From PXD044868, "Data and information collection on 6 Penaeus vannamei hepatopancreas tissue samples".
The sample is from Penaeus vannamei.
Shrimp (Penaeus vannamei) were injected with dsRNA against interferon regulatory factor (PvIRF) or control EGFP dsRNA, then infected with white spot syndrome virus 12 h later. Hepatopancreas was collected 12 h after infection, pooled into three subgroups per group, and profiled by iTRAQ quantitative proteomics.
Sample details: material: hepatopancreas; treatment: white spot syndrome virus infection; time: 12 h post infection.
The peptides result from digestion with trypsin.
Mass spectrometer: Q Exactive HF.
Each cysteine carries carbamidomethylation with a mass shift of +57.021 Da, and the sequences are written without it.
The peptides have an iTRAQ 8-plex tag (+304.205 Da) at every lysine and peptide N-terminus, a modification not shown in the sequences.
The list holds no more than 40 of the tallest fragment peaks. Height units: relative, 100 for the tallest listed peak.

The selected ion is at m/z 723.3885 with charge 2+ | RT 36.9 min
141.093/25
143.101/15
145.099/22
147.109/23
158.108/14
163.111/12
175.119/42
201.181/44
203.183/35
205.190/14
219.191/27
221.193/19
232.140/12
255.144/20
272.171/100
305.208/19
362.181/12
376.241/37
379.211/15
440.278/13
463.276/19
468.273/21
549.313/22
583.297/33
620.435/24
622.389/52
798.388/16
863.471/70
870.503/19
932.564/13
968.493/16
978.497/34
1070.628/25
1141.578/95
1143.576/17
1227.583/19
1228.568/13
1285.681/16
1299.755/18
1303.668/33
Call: YDSQVAVFGR
Match confidence: almost certain
PTMs: only the fixed ones
Calculated monoisotopic mass: 1444.7617 Da
Backbone bonds with an ion: 8 of 9
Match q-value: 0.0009
Protein match: E1 ubiquitin-activating enzyme (C7M84_022108, A0A423U7J2)
Location: 409-418
Protein's organism: Penaeus vannamei
Peaks accounted for:
175.119,y1
232.140,y2
362.181,y3-NH3
379.211,y3
440.278,a1
468.273,b1
549.313,y5
583.297,b2
798.388,b4
863.471,y8
968.493,b6
978.497,y9